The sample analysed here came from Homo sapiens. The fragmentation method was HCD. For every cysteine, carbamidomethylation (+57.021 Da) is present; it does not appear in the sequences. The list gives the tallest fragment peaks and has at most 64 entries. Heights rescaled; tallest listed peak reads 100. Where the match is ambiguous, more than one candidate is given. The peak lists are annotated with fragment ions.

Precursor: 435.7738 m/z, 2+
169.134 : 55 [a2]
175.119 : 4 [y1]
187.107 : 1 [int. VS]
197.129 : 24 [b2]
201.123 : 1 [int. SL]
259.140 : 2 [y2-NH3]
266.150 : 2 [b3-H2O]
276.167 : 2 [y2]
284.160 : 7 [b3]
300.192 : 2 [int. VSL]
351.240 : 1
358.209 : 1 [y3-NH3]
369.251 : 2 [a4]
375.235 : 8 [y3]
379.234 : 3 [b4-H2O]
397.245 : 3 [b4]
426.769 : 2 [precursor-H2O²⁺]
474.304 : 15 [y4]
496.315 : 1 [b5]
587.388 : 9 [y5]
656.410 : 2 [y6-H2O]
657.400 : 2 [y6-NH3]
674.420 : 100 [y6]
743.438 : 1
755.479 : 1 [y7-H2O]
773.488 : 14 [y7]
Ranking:
1. PVSLVVTR: 99%
Elemental formula: C39H71N11O11
Theoretical neutral mass: 869.5335 Da
Error: -0.5 ppm
Protein match: A disintegrin and metalloproteinase with thrombospondin motifs 4 (ADAMTS4, O75173)
Protein positions: 261-268
Taxon: Homo sapiens
Precursor neutral mass: 869.533 Da